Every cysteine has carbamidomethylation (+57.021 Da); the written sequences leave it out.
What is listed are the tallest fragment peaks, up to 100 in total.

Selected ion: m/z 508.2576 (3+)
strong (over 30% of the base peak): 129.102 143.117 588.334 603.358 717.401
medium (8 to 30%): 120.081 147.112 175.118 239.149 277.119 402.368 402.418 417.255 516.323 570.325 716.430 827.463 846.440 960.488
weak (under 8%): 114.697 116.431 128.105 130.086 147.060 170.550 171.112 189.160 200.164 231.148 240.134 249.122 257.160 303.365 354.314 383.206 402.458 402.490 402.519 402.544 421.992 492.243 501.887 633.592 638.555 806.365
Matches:
1. KFESANENSVNKR (firm, 99%)
PTMs: none
Chemical formula: C63H103N21O23
Error: -1.7 ppm
Share of listed intensity explained: 29%
Precursor neutral mass: 1521.751 Da
What each peak is: 603.36 = y5; 717.40 = y6; 417.26 = y3; 120.08 = Imm-F; 175.12 = y1; 960.49 = y8; 846.44 = y7; 516.32 = y4; 806.37 = b7; 492.24 = b4

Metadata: Sample source (organism): Schistosoma mansoni. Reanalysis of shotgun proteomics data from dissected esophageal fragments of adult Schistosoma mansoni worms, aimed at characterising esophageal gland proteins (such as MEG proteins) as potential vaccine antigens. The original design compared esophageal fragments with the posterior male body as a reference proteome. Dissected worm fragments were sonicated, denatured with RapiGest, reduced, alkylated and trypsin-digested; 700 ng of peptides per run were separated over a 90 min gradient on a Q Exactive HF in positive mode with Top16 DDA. Experimental condition: material: esophageal fragment of adult worm; time: adult, 45 days after mouse infection. Proteins were subjected to digestion with trypsin. MS instrument: Q Exactive HF.